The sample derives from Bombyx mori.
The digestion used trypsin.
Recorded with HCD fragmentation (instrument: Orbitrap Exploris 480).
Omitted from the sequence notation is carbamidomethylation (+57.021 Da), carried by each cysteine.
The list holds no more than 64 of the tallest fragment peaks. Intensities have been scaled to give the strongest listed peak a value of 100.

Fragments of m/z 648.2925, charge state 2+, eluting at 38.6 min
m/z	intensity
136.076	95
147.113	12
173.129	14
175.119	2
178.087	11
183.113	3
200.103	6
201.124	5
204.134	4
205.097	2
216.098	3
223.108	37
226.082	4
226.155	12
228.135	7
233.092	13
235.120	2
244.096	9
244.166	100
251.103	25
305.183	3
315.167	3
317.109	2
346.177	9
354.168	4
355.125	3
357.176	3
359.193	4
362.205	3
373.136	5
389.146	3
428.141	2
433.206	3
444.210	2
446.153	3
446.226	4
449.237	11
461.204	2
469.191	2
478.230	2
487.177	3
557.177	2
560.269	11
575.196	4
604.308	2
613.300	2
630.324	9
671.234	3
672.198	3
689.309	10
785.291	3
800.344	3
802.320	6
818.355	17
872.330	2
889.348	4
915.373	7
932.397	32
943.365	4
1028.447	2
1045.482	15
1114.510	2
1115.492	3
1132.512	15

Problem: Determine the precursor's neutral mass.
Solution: The calculation (m/z − 1.00728) × 2 returns 1294.570 Da.

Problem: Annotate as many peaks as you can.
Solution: y2+ = 244.166 | imm(Y) = 136.076 | a2+ = 223.108 | y8+ = 932.397 | b2+ = 251.103 | y7+ = 818.355 | y9+ = 1045.482 | y10+ = 1132.512 | int SL-CO = 173.129 | b2-H2O+ = 233.092 | y1+ = 147.113 | y2-H2O+ = 226.155 | y5+ = 560.269 | y6+ = 689.309 | b3-H2O+ = 346.177 | int LN = 228.135 | y8-NH3+ = 915.373 | int NEE = 373.136 | int SL = 201.124 | y4+ = 446.226 | y3+ = 359.193 | y10-NH3+ = 1115.492 | int NEE-H2O = 355.125 | int SL-H2O = 183.113 | int ENSD = 446.153 | y7-H2O+ = 800.344 | int LNE = 357.176 | int NEEN = 487.177 | int SLN = 315.167 | y9-NH3+ = 1028.447 | int SLNE = 444.210 | int NSD = 317.109 | b4-NH3+ = 461.204 | y10-H2O+ = 1114.510 | b4+ = 478.230

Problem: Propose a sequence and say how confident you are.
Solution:
- YSLNEENSDPK - confident

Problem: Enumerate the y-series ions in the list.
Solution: y1, y2, y3, y4, y5, y6, y7, y8, y9 and y10.

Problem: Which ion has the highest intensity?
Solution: The signal at m/z 244.166 is annotated y2+: the last 2 residues (PK), charge 1+.